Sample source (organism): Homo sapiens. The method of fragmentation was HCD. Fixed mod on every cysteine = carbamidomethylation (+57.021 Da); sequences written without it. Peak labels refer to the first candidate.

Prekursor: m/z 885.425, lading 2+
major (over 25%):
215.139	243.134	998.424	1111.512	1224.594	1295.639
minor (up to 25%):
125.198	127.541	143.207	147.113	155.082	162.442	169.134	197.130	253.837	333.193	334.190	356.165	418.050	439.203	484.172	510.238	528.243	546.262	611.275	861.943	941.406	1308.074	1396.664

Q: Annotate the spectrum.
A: 147.113 y1, 215.139 a2, 243.134 b2, 333.193 y2, 356.165 b3-H2O, 528.243 b5-H2O, 546.262 b5, 611.275 y4, 941.406 y7, 998.424 y8, 1111.512 y9, 1224.594 y10, 1295.639 y11, 1396.664 y12

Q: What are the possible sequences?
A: ELMTAIIGNTDYDWK
ID confidence: near certain, 99%

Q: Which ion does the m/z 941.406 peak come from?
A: m/z 941.406: y7, the last 7 residues (NTDYDWK), charge 1+.

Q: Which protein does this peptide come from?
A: Probable E3 ubiquitin-protein ligase HERC6 (HERC6, Q8IVU3), residues 895 to 909.

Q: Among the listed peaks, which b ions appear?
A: b2 and b5.

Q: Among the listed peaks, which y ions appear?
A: y1, y2, y4, y7, y8, y9, y10, y11 and y12.